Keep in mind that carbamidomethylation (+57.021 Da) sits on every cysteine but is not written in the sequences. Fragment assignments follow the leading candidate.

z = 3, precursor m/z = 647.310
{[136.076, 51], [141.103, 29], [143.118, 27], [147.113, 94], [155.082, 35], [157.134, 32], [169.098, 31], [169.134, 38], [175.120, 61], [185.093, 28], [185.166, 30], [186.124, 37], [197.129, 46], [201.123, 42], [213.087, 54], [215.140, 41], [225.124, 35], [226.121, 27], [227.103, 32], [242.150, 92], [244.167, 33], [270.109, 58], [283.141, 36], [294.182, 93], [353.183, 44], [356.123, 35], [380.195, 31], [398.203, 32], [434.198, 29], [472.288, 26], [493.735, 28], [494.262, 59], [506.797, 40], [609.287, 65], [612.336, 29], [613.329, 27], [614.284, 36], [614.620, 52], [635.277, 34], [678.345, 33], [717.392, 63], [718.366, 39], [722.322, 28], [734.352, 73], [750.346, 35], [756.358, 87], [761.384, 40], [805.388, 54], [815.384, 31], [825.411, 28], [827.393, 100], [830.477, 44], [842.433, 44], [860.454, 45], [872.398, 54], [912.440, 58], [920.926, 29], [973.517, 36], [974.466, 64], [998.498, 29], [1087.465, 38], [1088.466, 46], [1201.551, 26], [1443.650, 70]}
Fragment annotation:
y1	147.11
y2	294.18
y4	494.26
y5	609.29
y6	756.36
y7	827.39
y8	974.47
y12	1443.65
y12++	722.32
y15++	872.40
y16++	920.93
y16+++	614.28
b2	197.13
b7-H2O++	353.18
b14-H2O++	750.35
a2	169.13
internal-PDG	270.11
internal-PDGK	398.20
y16+++ isotope	614.62
Leading candidate: VPDGKPENEFAFN(deam)AEFK
Assignment confidence: high
Lower-ranked matches: none close
PTMs: deamidation on N13 | Molecular formula: C89H126N20O29 | Calculated monoisotopic mass: 1938.9000 Da | Explained intensity: 38% | Bond coverage: 10 of 16 | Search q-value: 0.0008 | From protein: Inorganic pyrophosphatase (PPA1, Q15181) | Species: Homo sapiens | Measured neutral mass: 1938.908 Da

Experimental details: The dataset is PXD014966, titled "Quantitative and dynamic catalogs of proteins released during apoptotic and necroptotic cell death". Sample organism: Homo sapiens. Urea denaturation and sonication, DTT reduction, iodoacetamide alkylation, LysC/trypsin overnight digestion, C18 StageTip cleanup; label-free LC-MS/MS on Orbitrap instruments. Conditions of this sample: time: 7 h; method: label-free. Digestion of the proteins employed trypsin. Fragmentation mode: HCD.